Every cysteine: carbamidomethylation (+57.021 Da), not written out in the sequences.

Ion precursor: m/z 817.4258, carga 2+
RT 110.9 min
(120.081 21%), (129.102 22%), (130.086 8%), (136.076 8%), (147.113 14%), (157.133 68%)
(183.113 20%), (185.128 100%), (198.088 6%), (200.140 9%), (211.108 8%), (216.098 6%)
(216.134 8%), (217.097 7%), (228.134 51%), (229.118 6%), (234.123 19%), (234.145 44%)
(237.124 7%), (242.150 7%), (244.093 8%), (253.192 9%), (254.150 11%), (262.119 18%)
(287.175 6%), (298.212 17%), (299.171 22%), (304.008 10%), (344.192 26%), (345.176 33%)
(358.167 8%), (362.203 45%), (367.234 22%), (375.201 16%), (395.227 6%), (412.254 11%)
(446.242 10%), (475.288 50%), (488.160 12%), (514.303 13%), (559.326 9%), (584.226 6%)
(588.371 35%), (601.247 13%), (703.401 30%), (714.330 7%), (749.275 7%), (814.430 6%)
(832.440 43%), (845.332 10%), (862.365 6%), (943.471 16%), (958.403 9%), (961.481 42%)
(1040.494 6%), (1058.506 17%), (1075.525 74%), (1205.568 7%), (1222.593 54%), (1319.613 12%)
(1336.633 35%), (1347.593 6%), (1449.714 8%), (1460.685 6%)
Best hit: LALNFNEEDLLQSK, very high, 99%
PTMs: none
Chemical formula: C72H116N18O25
Theoretical neutral mass: 1632.8359 Da
Precursor error: +0.7 ppm
Share of listed intensity explained: 84%
Bonds covered: 12 of 13
Protein's organism: Helicobacter cinaedi
Measured neutral mass: 1632.837 Da
Order not shown by the fragments: L1-A2
Identified fragments: {"imm F": 120.08, "y(1)-H2O": 129.10, "y(1)-NH3": 130.09, "y(1)": 147.11, "a(2)": 157.13, "b(2)": 185.13, "QS-H2O internal": 198.09, "LN-CO internal": 200.14, "QS internal": 216.10, "y(2)-H2O": 216.13, "LN internal": 228.13, "DL internal": 229.12, "NF-CO internal": 234.12, "y(2)": 234.15, "LQ internal": 242.15, "NE internal": 244.09, "NF internal": 262.12, "b(3)": 298.21, "ALN internal": 299.17, "y(3)-H2O": 344.19, "y(3)-NH3": 345.18, "y(3)": 362.20, "LNF internal": 375.20, "b(4)-NH3": 395.23, "b(4)": 412.25, "ALNF internal": 446.24, "y(4)": 475.29, "NEED internal": 488.16, "b(5)": 559.33, "y(5)": 588.37, "y(6)": 703.40, "y(7)-H2O": 814.43, "y(7)": 832.44, "y(8)-H2O": 943.47, "y(8)": 961.48, "y(9)-NH3": 1058.51, "y(9)": 1075.53, "y(10)-NH3": 1205.57, "y(10)": 1222.59, "y(11)-NH3": 1319.61, "y(11)": 1336.63, "y(12)": 1449.71}

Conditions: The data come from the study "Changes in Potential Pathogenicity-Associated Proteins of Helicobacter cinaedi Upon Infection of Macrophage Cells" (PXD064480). Sampled organism(s): Helicobacter cinaedi CCUG 18818 = ATCC BAA-847. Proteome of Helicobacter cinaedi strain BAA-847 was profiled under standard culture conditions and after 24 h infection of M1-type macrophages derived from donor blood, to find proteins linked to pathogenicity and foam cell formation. Recorded for this sample: strain: ATCC BAA-847. Digestion was done with trypsin. These spectra were measured on Q Exactive HF.